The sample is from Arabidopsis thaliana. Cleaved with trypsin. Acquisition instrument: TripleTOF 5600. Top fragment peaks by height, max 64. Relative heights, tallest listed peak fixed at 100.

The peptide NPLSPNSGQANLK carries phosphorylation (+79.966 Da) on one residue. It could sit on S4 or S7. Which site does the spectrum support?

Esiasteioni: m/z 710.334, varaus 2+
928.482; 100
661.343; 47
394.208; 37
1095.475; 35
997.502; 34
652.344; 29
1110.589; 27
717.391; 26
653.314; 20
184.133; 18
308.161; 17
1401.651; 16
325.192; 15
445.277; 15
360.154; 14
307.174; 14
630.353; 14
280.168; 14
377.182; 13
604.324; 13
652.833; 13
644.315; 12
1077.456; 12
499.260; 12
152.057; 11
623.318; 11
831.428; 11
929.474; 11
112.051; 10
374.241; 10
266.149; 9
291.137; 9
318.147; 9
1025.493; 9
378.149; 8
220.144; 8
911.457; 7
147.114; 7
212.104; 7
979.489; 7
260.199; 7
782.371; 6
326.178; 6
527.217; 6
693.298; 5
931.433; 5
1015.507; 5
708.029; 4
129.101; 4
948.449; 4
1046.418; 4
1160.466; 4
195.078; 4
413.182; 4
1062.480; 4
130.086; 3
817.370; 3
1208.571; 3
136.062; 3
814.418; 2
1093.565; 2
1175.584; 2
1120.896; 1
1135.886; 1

It is on S4, making the peptide NPLS(ph)PNSGQANLK. The evidence from y7 at 717.391, y8 at 831.428 and y9 at 928.482 fits S4 and not S7.

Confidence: almost certain
Marked peaks: [(147.11, "y1"), (260.20, "y2"), (374.24, "y3"), (445.28, "y4"), (630.35, "y6"), (717.39, "y7"), (831.43, "y8"), (928.48, "y9"), (1095.48, "y10"), (1208.57, "y11"), (653.31, "y12++"), (212.10, "b2"), (325.19, "b3"), (1046.42, "b10"), (1160.47, "b11"), (129.10, "y1-H2O"), (130.09, "y1-NH3"), (814.42, "y8-NH3"), (911.46, "y9-NH3"), (997.50, "y10-H3PO4"), (1077.46, "y10-H2O"), (499.26, "y10-H3PO4++"), (1110.59, "y11-H3PO4"), (604.32, "y12-H3PO4++"), (644.32, "y12-H2O++"), (195.08, "b2-NH3"), (307.17, "b3-H2O"), (308.16, "b3-NH3"), (394.21, "b4-H3PO4"), (948.45, "b10-H3PO4"), (1062.48, "b11-H3PO4"), (1175.58, "b12-H3PO4"), (661.34, "precursor-H3PO4++")]